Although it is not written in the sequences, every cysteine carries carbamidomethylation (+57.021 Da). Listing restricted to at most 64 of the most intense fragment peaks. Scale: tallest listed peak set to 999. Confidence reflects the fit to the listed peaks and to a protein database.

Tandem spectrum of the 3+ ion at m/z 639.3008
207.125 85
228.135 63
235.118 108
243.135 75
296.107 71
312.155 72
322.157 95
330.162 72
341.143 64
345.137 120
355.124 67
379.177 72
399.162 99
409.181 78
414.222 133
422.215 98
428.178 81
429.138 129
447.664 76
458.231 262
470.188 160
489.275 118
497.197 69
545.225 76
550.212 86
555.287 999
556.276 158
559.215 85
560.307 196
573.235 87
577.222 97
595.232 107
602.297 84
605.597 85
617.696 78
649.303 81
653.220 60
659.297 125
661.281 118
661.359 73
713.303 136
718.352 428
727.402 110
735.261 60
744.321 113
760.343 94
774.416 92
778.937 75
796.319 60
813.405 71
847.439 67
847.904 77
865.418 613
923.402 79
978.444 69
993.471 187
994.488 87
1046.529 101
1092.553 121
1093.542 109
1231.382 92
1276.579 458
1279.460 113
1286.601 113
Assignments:
- TNE internal, 345.14
- PHSS internal, 409.18
- y4, 458.23
- y5, 555.29
- b5-H2O, 577.22
- b5, 595.23
- y10-NH3++, 602.30
- y6, 718.35
- y7, 865.42
- b8, 923.40
- y8, 993.47
- y9, 1092.55
Possible peptides:
- YTNESTQVQFYPHSSK (90%)
Bond coverage: 7 of 15
Taxon: Mus musculus
Order not fixed by the main ion series: Y1-S5, T6-Q7, H13-K16

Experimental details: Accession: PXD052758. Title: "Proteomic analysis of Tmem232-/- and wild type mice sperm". The sample is from Mus musculus. The sample: material: sperm from caudal epididymis; time: 8 weeks old; multiplexed genotypes: Tmem232 knockout and wild type. The proteins had been digested by trypsin. Spectra were acquired on timsTOF Pro. These are deconvoluted peaks, so an ion of higher charge, the precursor included, can appear at its 1+ m/z.